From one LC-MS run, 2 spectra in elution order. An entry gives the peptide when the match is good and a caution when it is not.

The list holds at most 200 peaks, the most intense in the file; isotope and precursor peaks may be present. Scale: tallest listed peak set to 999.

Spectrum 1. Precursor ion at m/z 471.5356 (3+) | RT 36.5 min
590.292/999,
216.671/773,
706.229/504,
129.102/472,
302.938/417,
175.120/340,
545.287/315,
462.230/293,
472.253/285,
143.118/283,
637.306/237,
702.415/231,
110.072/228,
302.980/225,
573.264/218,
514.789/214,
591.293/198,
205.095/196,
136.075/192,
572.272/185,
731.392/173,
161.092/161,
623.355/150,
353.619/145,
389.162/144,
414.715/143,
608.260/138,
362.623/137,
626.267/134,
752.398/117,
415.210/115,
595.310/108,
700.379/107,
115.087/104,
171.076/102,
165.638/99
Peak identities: none
Sequences that fit: unknown

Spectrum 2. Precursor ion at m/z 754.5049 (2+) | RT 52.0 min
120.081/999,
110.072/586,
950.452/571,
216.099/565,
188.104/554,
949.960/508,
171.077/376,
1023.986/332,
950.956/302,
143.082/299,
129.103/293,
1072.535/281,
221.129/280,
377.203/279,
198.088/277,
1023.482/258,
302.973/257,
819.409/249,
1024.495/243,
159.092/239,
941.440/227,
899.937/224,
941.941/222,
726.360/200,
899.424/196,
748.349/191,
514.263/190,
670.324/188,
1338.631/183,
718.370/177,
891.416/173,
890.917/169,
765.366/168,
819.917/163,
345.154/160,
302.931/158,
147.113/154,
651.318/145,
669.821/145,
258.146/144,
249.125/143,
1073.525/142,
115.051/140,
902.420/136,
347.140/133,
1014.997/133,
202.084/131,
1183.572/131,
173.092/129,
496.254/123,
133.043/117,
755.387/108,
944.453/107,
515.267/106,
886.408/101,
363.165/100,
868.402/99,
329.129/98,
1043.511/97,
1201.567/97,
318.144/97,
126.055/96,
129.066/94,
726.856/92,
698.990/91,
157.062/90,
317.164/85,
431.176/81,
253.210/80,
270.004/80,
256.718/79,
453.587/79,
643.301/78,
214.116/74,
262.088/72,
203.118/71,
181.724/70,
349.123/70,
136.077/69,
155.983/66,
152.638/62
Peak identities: none
Sequences that fit: unknown

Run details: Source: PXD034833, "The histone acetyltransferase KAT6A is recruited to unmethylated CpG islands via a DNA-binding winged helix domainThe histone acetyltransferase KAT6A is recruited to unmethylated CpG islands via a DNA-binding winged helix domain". Taxonomy: Homo sapiens. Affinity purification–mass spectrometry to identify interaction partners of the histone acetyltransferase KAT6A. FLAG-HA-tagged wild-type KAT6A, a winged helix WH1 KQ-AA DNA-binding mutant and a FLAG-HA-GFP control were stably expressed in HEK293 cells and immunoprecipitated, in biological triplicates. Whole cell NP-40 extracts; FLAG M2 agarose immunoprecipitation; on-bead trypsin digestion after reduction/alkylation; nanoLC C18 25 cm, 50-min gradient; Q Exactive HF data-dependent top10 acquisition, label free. Experimental condition: strain: HEK293; material: cells; extract: FLAG immunoprecipitation. Proteolysis was carried out with trypsin. Run on Q Exactive HF, fragmented with HCD.